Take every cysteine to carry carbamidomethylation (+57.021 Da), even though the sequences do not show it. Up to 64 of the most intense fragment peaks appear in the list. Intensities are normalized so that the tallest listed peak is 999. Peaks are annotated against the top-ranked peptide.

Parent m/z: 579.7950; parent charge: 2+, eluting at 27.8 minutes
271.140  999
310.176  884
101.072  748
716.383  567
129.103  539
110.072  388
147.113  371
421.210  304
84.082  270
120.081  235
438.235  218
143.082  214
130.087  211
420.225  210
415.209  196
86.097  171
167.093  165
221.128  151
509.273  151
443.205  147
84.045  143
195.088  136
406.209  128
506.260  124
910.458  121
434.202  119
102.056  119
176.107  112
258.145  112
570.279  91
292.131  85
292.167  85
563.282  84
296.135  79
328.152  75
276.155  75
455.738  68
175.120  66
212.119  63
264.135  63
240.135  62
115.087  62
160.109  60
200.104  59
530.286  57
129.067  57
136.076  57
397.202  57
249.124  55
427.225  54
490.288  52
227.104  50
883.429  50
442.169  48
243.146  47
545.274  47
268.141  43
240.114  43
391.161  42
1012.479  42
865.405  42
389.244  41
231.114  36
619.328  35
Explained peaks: 147.113 (y1), 276.155 (y2), 389.244 (y3), 490.288 (y4), 619.328 (y5), 716.383 (y6), 427.225 (y7++), 910.458 (y8), 455.738 (y8++), 506.260 (y9++), 249.124 (b2), 443.205 (b4), 883.429 (b8), 1012.479 (b9), 129.103 (y1-H2O), 130.087 (y1-NH3), 258.145 (y2-H2O), 231.114 (b2-H2O), 865.405 (b8-H2O), 221.128 (a2), 415.209 (a4), 296.135 (internal TGH), 328.152 (internal PET), 570.279 (internal PETLE), 84.045 (imm. E-H2O), 84.082 (imm. K-NH3), 86.097 (imm. L/I), 102.056 (imm. E), 110.072 (imm. H), 120.081 (imm. F)
Possible peptides: {"FTGHPETLEK": "firm, 99%"}
Matched intensity: 45%
Backbone bonds with an ion: 9 of 9
Precursor neutral mass: 1157.575 Da
Cleavage: one end was not made by the enzyme

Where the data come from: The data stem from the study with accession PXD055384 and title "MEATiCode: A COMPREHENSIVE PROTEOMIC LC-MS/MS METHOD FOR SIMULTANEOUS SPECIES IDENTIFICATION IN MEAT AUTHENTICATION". The sample: extract: ammonium bicarbonate protein extract, tryptic digest. The digesting enzyme was trypsin. The measurements used Q Exactive as the mass spectrometer and HCD for fragmentation.